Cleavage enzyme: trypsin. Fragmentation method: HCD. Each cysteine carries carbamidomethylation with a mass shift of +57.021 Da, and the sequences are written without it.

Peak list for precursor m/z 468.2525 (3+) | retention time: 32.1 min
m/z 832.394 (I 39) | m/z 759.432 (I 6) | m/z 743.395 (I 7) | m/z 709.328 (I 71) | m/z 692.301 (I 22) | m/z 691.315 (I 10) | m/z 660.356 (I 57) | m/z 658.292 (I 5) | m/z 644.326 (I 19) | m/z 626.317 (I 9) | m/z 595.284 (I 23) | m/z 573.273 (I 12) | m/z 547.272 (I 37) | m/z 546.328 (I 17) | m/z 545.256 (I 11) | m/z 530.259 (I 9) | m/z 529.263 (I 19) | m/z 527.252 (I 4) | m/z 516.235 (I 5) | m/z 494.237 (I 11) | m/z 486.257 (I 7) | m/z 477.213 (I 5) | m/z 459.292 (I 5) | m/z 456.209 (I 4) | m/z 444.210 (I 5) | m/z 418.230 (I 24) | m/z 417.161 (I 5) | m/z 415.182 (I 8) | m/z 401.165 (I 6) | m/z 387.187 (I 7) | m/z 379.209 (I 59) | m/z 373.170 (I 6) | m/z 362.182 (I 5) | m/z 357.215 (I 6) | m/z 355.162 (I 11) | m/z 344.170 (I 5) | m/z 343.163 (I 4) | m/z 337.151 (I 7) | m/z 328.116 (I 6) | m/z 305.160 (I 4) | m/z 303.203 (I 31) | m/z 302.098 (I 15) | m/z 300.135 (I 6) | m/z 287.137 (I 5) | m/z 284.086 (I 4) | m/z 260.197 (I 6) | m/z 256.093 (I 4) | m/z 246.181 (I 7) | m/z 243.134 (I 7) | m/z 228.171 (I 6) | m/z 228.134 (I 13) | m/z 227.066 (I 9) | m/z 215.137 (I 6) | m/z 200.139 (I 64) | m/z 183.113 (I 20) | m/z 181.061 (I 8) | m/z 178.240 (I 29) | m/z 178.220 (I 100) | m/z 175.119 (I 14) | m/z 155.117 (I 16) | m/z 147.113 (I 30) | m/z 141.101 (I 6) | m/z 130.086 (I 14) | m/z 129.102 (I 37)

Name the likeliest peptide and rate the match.
* VKETDAVIEDGVK: 0.99

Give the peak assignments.
129.102 y1-H2O+, 130.086 y1-NH3+, 147.113 y1+, 228.171 b2+, 246.181 y2+, 284.086 internal EDG-H2O, 302.098 internal EDG, 303.203 y3+, 357.215 b3+, 387.187 internal TDAV, 401.165 internal EDGV, 415.182 internal IEDG, 417.161 internal ETDA, 418.230 y4+, 529.263 y5-H2O+, 547.272 y5+, 626.317 b6-H2O+, 644.326 b6+, 660.356 y6+, 743.395 b7+, 759.432 y7+
Looks chimeric with: NLNTDGFR, charge 2, m/z 468.73; its peaks: 175.119 y1+, 228.134 b2+, 379.209 y3+, 494.237 y4+, 595.284 y5+, 709.328 y6+